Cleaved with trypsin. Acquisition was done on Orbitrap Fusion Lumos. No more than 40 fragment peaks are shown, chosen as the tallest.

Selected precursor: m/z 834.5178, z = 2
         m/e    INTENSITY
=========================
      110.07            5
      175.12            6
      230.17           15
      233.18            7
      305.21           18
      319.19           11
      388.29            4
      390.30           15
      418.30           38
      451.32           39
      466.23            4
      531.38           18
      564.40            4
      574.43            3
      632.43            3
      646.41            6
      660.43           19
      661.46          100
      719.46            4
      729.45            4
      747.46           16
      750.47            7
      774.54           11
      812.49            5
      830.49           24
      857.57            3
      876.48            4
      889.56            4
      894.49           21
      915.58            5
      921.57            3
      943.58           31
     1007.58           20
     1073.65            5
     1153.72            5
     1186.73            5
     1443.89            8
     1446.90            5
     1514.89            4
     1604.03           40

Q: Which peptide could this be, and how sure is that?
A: (+304.21)-LLESM(+15.99)IPIK(+304.21) (99%)

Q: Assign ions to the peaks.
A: 661.46: y3 | 451.32: y1 | 418.30: b1 | 943.58: b6-CH4SO | 830.49: b5-CH4SO | 894.49: b5 | 1007.58: b6 | 660.43: b3 | 305.21: whole tag | 531.38: b2 | 747.46: b4 | 390.30: a1 | 774.54: y4 | 1186.73: y8-CH4SO | 1073.65: y7-CH4SO | 1153.72: b8-CH4SO | 876.48: b5-H2O | 729.45: b4-H2O | 719.46: a4 | 564.40: y2 | 921.57: y5 | 857.57: y5-CH4SO | 632.43: a3